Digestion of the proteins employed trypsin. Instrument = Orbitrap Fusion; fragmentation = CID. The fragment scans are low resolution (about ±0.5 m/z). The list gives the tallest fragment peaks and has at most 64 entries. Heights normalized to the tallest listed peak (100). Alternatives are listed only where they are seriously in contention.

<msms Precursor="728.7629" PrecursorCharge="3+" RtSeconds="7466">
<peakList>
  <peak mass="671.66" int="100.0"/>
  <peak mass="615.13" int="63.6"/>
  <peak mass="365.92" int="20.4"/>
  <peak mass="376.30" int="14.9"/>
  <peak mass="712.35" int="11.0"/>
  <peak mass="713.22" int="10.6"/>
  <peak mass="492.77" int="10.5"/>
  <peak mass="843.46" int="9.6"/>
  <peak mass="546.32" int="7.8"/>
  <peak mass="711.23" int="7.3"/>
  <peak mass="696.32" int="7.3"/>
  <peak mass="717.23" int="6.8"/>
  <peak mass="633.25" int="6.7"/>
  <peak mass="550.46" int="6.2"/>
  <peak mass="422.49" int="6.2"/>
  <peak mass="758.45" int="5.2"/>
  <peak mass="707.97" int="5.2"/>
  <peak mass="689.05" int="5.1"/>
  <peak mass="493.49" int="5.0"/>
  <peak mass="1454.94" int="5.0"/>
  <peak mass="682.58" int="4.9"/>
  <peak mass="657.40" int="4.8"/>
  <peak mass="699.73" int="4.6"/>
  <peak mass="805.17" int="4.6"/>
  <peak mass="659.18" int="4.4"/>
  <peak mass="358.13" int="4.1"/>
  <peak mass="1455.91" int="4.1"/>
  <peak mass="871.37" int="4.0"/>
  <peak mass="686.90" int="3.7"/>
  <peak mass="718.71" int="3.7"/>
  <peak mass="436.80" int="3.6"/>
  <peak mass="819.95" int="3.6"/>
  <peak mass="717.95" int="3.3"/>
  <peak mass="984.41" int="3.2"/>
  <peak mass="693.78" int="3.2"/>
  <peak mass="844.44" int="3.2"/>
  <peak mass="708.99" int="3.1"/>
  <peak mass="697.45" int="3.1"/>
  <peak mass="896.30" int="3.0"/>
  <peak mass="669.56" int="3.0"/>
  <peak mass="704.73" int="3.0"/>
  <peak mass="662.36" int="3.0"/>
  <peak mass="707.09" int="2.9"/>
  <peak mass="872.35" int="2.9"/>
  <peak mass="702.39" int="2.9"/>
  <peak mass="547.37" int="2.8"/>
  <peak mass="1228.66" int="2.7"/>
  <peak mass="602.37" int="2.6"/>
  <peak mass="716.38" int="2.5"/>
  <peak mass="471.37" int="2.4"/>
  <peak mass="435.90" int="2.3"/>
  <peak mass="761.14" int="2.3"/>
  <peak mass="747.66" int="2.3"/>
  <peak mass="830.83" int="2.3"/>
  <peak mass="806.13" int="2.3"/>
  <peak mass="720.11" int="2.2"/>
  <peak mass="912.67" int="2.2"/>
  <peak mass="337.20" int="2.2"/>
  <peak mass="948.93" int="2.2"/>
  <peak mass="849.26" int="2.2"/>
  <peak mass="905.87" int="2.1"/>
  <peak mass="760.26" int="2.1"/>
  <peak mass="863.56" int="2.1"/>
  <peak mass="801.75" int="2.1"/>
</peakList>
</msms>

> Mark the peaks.
y1 +K[TMT6plex]: 376.30
y2 +K[Acetyl]: 546.32
y3 +S: 633.25
y4++ +P: 365.92
y5 +L: 843.46
y9++: 657.40
b4: 659.18
b5 +V: 758.45
b6 +I: 871.37
b7 +I: 984.41
b7++: 492.77
b9 +DE: 1228.66
b9++: 615.13
b10++ +I: 671.66
b11 +L: 1454.94
b13++ +PS: 819.95
y4-H2O: 712.35
y2 isotope: 547.37
y5 isotope: 844.44
b11 isotope: 1455.91

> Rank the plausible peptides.
[TMT6plex]-C[Carbamidomethyl]ATPVIIDEILPSK[Acetyl]K[TMT6plex] (99%)

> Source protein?
Targeting protein for Xklp2 (TPX2, Q9ULW0), residues 145 to 159.